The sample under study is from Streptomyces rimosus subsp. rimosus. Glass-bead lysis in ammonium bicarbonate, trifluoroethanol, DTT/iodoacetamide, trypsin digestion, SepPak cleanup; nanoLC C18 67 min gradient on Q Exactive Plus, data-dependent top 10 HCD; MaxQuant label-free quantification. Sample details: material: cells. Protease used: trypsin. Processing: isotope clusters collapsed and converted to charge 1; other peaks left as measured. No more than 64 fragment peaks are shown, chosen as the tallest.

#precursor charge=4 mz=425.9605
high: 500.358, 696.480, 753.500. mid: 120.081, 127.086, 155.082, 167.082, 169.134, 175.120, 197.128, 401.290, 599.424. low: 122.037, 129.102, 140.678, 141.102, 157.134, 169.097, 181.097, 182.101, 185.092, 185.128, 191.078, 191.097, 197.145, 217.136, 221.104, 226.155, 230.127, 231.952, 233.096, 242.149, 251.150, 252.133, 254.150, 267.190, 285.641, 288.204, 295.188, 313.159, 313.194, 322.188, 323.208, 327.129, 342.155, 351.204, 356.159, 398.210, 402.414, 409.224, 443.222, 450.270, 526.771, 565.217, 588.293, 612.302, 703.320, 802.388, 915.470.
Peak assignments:
ion	m/z
y1	175.120
imm F	120.081
y2	322.188
y6	802.388
y3(2+)	230.127
y5	703.320
y8(2+)	526.771
a2	233.096
y4-H2O(2+)	285.641
y7	915.470
y4	588.293
y11(3+)	443.222
b3-H2O	356.159
Potential peptides:
1) EMLAGFHLVDEHFR (confidence 0.90)
Elemental formula: C77H113N21O21S
Calculated mass: 1699.8141 Da
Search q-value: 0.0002
Protein match: Glucose-6-phosphate isomerase (pgi, A0ABY3Z9F7)
Location: 295-308
Observed mass: 1699.813 Da
Order taken from the database: E1-L3, A4-F6